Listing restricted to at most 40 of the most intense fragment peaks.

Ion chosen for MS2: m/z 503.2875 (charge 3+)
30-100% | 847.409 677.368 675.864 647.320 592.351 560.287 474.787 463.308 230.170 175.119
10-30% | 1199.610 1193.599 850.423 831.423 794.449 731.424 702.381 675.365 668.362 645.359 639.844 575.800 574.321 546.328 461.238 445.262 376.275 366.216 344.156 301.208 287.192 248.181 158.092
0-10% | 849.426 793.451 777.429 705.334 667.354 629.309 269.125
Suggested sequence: [TMT6plex]-GTGDSLRESK[TMT6plex]
Certainty: almost certain
Formula: C57[13C]8H112N16[15N]2O22
Theoretical neutral mass: 1506.8408 Da
Explained intensity: 46%
Cleavages seen: 7 of 9
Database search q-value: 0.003
Source protein: Serine/arginine-rich splicing factor 11 (SRSF11, Q05519)
Residues: 460-469
Neutral mass: 1506.841 Da
Order taken from the database: T2-G3, L6-R7
Identified fragments:
230.170 → tag ion
287.192 → b1
366.216 → y4-NH3++
376.275 → y1
445.262 → b3
463.308 → y2
474.787 → y6++
560.287 → b4
592.351 → y3
629.309 → b5-H2O
647.320 → b5
731.424 → y4-NH3

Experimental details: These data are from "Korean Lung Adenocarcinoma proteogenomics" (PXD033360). The sample material stems from Homo sapiens. Conditions of this sample: material: lung tissue; clinical group: never-smoker lung adenocarcinoma without EGFR or ALK alteration; extract: tryptic peptides, high-pH reversed-phase fraction, global proteome; fraction: 7. Protease: trypsin. Mass spectrometer: Q Exactive. Fragmentation method: HCD.